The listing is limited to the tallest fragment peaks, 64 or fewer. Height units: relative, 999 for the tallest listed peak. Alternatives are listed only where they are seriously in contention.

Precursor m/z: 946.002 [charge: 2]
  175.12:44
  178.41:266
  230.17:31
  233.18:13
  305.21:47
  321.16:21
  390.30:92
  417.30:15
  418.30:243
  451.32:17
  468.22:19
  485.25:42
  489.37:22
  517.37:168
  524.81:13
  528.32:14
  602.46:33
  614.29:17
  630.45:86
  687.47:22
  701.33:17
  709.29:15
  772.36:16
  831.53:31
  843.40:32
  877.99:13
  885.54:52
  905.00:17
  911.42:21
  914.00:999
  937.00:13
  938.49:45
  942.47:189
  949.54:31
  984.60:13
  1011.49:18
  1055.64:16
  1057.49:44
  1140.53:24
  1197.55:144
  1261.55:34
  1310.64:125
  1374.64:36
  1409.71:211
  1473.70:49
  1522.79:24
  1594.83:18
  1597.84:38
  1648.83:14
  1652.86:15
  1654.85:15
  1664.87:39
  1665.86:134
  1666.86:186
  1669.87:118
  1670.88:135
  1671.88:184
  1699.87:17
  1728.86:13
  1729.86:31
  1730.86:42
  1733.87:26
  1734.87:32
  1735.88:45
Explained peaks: y1+ (175.12); y3+ (485.25); y4+ (614.29); y5+ (701.33); y6+ (772.36); y7+ (843.40); y8+ (942.47); y9+ (1057.49); y11+ (1261.55); y12+ (1374.64); y13+ (1473.70); b1+ (418.30); b2+ (517.37); b3+ (630.45); b4+ (687.47); b6+ (949.54); y2-NH3+ (321.16); y3-NH3+ (468.22); y10-CH4SO+ (1140.53); y11-CH4SO+ (1197.55); y12-CH4SO+ (1310.64); y13-CH4SO+ (1409.71); b6-CH4SO+ (885.54); b7-CH4SO+ (984.60); b8-CH4SO+ (1055.64); a1+ (390.30); a2+ (489.37); a3+ (602.46); precursor-CH4SO++ (914.00); precursor-H2O++ (937.00); cleaved tag (305.21)
Match: (+304.21)-IVIGM(+15.99)DVAASEFYR - 0.99
Modifications: a TMTpro tag on the N-terminus and oxidation on M5
Formula: C79[13C]7H136N18[15N]2O25S
Species: Homo sapiens
Order not fixed by the main ion series: F12-Y13

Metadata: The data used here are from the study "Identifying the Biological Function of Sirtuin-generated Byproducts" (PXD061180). The biological material was derived from Homo sapiens. Experimental condition: strain: HCT116; material: cell lysate; extract: soluble fraction after 48-58 °C heat gradient; multiplexed treatments: water control, O-acetyl-ADP-ribose, ADP-ribose, nicotinamide, NAD, AMP (1 mM each). The proteins were cleaved with trypsin. Run on Orbitrap Fusion Lumos, fragmented with HCD.